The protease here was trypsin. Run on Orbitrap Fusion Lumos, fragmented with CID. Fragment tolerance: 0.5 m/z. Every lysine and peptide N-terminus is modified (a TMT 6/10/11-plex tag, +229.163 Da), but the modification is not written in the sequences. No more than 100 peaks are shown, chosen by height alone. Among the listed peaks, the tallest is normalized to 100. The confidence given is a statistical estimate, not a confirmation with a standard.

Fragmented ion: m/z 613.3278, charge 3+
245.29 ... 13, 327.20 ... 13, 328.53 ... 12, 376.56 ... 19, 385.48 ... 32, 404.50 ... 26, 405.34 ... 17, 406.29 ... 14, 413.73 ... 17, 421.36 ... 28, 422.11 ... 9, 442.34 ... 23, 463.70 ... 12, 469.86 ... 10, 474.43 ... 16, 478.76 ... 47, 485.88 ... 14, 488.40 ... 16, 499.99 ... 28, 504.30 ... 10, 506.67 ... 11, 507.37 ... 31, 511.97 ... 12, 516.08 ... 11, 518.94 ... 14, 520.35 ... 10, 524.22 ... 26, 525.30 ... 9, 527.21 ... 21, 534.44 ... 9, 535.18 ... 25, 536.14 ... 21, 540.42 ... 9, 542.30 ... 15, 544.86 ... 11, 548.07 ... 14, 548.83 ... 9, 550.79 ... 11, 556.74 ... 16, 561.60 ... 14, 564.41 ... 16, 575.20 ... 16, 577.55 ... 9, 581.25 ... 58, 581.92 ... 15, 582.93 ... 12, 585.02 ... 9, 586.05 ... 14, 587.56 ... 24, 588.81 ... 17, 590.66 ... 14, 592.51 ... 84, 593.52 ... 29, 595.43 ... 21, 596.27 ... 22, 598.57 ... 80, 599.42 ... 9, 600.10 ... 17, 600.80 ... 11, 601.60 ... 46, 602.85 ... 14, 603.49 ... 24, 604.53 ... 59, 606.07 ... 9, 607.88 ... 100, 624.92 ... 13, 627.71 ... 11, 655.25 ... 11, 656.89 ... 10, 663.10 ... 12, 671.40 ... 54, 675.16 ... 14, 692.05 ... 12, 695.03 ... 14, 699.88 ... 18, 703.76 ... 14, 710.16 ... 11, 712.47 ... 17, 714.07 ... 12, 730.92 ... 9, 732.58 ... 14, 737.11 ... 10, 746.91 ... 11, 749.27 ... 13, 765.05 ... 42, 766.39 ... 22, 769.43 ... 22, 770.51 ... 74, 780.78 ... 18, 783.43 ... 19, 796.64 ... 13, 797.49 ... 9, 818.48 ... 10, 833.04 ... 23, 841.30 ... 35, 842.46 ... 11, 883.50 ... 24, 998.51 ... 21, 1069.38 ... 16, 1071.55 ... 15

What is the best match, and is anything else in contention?
VIGVGGGGGNAVEHMVR (prob. 0.90)

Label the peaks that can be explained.
442.34 b2 or b9^2+; 535.18 b11^2+ or y10^2+; 542.30 y4; 592.51 y12^2+; 598.57 b4; 599.42 b4 M+1; 671.40 y5; 712.47 b6; 769.43 b7; 770.51 y6; 841.30 y7; 842.46 y7 M+1; 883.50 b9

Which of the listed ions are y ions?
y4, y5, y6, y7 and y12.